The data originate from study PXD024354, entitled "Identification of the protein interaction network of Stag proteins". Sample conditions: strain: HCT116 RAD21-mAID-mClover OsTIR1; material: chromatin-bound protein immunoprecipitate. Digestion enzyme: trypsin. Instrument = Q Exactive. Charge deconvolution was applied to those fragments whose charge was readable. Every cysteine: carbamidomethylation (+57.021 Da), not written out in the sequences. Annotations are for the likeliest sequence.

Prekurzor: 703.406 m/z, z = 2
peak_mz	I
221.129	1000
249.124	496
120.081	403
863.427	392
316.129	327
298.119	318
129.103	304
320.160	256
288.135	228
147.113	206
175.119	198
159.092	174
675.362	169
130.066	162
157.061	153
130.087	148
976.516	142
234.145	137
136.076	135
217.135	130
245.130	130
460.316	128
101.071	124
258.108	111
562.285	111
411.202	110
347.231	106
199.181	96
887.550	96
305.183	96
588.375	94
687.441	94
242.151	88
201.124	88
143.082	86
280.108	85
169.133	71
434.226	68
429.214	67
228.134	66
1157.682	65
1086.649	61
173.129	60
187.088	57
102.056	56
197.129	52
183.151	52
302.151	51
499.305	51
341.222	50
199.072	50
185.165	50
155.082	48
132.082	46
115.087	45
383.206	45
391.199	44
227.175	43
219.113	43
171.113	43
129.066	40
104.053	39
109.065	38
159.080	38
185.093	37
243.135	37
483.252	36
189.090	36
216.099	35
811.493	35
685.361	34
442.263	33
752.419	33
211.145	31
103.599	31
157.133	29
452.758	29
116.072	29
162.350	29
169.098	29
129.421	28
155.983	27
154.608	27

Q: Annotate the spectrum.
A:
y1 147.11
y2 234.15
y3 347.23
y4 460.32
y5 588.38
y6 687.44
y8 887.55
y10 1086.65
y11 1157.68
b2 249.12
b3 320.16
b4 391.20
y1-H2O 129.10
y1-NH3 130.09
y9-H2O²⁺ 499.31
b3-H2O 302.15
a2 221.13
imm Q 101.07
imm F 120.08

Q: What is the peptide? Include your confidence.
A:
#1 TFAAQSLVQLLSK - confident

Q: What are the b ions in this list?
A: b2, b3 and b4.

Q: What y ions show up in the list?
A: y1, y2, y3, y4, y5, y6, y8, y10 and y11.

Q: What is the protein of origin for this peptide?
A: Condensin-2 complex subunit D3 (NCAPD3, P42695), residues 372 to 384.